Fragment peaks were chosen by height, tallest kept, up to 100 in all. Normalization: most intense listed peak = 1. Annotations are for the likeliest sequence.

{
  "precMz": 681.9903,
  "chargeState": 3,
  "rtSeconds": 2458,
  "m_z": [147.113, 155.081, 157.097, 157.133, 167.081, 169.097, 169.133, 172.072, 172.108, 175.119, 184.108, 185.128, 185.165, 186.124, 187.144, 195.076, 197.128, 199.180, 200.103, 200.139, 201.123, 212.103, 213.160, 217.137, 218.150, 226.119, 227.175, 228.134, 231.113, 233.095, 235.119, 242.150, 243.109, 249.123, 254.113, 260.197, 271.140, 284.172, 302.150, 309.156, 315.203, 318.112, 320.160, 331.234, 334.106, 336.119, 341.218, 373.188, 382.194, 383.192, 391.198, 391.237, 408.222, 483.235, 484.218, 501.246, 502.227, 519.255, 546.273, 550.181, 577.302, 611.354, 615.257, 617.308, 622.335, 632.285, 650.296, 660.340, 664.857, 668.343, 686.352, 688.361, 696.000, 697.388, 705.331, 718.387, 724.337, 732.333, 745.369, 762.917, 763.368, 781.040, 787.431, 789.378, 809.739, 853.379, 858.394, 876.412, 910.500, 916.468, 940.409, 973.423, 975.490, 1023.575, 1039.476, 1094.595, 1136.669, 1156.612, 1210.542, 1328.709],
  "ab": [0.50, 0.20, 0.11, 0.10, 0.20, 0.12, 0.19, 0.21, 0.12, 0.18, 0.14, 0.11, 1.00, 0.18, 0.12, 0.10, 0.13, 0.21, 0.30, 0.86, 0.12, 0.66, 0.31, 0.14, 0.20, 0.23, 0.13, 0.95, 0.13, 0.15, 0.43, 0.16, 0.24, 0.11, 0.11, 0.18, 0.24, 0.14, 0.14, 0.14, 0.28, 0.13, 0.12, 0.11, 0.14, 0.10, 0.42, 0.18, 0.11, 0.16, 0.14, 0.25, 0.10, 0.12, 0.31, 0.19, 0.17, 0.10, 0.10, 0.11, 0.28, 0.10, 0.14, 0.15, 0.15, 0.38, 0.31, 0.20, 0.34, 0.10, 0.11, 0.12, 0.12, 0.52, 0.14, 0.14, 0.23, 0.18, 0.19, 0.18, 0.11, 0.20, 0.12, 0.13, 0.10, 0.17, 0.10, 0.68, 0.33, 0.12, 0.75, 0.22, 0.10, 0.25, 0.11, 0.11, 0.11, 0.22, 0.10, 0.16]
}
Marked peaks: 147.113 y1 +K | 260.197 y2 +I | 391.237 y3 +M | 577.302 y5 +GE | 724.337 y6 +M(+15.99) | 853.379 y7 +E | 940.409 y8 +S | 1039.476 y9 +V | 1210.542 y11 +GN | 200.103 b2 +QA | 271.140 b3 +A | 519.255 b5 +FT | 650.296 b6 +M | 660.340 y6-CH4SO | 789.378 y7-CH4SO | 876.412 y8-CH4SO | 254.113 b3-NH3 | 501.246 b5-H2O | 502.227 b5-NH3 | 632.285 b6-H2O | 745.369 b7-H2O | 172.108 a2 | 242.150 IAG internal | 243.109 AGN internal | 302.150 AFT-H2O internal | 318.112 GEM internal | 320.160 AFT internal | 334.106 EM(+15.99)G internal | 373.188 MIAG internal | 391.198 AAFT internal
Possible peptides:
- QAAFTMIAGNVSEM(+15.99)GEMIK: 0.99
Molecular formula: C86H142N22O29S3; Calculated monoisotopic mass: 2042.9475 Da; Precursor mass error: +0.8 ppm; Intensity explained: 32%; Observed mass: 2042.949 Da; Stretches of unproven order: Q1-A2, F4-T5, I7-A8, G9-N10, G15-E16

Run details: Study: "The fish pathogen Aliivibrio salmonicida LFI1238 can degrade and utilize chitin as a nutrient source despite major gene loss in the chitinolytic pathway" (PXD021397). The sample was taken from Aliivibrio salmonicida LFI1238. Recorded for this sample: strain: LFI1238; medium: minimal medium with 1% beta-chitin as sole carbon source; time: mid-exponential phase. Digestion was done with trypsin. Measured on Q Exactive (HCD).